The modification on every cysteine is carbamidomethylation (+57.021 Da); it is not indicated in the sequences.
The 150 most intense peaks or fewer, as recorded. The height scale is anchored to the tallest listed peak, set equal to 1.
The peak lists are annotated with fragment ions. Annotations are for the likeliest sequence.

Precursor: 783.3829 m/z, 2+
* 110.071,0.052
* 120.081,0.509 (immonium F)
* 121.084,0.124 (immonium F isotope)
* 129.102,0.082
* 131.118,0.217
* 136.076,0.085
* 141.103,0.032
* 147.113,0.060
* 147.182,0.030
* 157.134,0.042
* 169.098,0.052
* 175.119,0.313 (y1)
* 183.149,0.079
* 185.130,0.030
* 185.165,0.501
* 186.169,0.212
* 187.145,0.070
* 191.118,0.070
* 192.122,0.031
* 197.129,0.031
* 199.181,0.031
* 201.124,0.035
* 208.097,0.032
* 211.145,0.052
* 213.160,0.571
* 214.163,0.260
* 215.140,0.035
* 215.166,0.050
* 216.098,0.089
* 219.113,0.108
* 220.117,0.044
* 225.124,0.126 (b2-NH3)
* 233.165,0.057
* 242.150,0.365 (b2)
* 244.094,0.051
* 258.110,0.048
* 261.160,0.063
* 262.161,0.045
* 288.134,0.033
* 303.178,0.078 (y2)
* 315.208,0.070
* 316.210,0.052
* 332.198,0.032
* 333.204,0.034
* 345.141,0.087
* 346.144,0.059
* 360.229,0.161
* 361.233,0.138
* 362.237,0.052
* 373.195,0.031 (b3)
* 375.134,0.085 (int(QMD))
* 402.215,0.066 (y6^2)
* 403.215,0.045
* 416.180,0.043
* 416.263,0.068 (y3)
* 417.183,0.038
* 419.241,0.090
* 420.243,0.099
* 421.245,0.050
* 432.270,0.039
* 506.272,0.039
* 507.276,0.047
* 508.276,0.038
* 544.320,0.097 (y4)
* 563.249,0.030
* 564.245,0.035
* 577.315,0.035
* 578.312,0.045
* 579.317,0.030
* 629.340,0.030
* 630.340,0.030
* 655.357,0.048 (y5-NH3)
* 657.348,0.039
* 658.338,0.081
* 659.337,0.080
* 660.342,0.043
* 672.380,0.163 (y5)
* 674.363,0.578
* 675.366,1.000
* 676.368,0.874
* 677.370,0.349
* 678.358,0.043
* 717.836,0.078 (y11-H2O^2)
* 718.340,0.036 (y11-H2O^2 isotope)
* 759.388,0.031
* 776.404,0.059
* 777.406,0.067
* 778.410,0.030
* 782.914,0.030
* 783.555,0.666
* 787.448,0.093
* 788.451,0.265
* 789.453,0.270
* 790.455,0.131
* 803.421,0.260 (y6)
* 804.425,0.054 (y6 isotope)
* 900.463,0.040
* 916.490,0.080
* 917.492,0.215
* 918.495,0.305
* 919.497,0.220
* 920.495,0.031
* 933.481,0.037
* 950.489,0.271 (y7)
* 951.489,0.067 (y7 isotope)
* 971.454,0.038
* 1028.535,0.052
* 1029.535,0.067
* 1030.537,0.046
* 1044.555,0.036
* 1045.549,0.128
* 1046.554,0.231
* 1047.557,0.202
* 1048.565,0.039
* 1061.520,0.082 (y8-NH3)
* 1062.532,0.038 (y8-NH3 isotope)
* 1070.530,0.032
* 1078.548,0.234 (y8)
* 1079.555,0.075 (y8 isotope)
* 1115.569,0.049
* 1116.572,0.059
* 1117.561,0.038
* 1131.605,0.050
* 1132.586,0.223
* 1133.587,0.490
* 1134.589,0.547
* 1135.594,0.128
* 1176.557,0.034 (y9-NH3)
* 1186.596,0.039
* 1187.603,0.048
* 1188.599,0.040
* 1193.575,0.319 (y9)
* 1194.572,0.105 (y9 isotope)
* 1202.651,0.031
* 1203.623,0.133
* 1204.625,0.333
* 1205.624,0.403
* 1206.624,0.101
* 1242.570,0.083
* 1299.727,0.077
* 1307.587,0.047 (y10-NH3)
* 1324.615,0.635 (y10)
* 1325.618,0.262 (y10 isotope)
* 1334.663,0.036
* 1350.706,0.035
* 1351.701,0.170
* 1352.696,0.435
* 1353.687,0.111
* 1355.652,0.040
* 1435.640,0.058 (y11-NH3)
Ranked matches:
1. IQMDQFMQQLQR - 99%
Mods: none
Precursor error: +1.4 ppm
Intensity explained: 24%
Bond coverage: 10 of 11
Protein: Laminin subunit gamma-2 (LAMC2, Q13753)
Position in protein: 618-629
Taxon: Homo sapiens
Observed mass: 1564.751 Da
Order taken from the database: I1-Q2

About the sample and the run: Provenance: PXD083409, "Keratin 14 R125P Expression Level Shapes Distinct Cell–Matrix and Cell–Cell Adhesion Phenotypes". Origin (species): Homo sapiens. Recorded for this sample: material: integrin adhesion complexes from keratinocytes; time: 72 h culture; extract: DTBP-crosslinked integrin adhesion complex isolation, in-gel trypsin digestion. Enzymatic digestion was performed using trypsin. MS instrument: Q Exactive HF.